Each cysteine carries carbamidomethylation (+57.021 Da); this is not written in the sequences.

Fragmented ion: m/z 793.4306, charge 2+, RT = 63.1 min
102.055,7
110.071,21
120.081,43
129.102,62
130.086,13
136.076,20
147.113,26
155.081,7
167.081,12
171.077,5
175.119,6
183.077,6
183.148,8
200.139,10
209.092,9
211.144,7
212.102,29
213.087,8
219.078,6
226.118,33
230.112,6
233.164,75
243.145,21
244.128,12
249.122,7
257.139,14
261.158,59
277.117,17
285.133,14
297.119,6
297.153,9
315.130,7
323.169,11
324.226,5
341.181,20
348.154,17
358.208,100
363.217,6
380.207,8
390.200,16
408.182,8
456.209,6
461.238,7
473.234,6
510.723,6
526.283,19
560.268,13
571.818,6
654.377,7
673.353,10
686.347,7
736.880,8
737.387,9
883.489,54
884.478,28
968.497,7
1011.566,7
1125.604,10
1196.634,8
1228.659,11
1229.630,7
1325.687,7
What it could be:
1. IFEANKPLLSDPNK (99%)
PTMs: none
Molecular formula: C72H116N18O22
Precursor error: -2.8 ppm
Intensity explained: 72%
Bonds covered: 12 of 13
What each peak is: 358.208 is y3 | 233.164 is a2 | 129.102 is y1-H2O | 261.158 is b2 | 883.489 is y8 | 120.081 is imm. F | 212.102 is int PN | 147.113 is y1 | 243.145 is b2-H2O | 341.181 is y3-NH3 | 526.283 is int PLLSD | 348.154 is int FEA | 277.117 is int FE | 390.200 is b3 | 130.086 is y1-NH3 | 560.268 is y5 | 244.128 is y2-NH3 | 1228.659 is b11 | 673.353 is y6 | 1125.604 is y10 | 737.387 is y13^2+ M+1 | 736.880 is y13^2+ | 213.087 is int DP | 183.148 is int PL-CO | 1011.566 is y9 | 102.055 is imm. E | 1325.687 is b12 | 249.122 is int FE-CO | 686.347 is b6-NH3 | 461.238 is b4 | 211.144 is int PL | 315.130 is int EAN | 473.234 is y4 | 297.119 is int EAN-H2O | 456.209 is y4-NH3 | 324.226 is int PLL

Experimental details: The peptides result from digestion with trypsin. MS instrument: Q Exactive | fragmentation: HCD.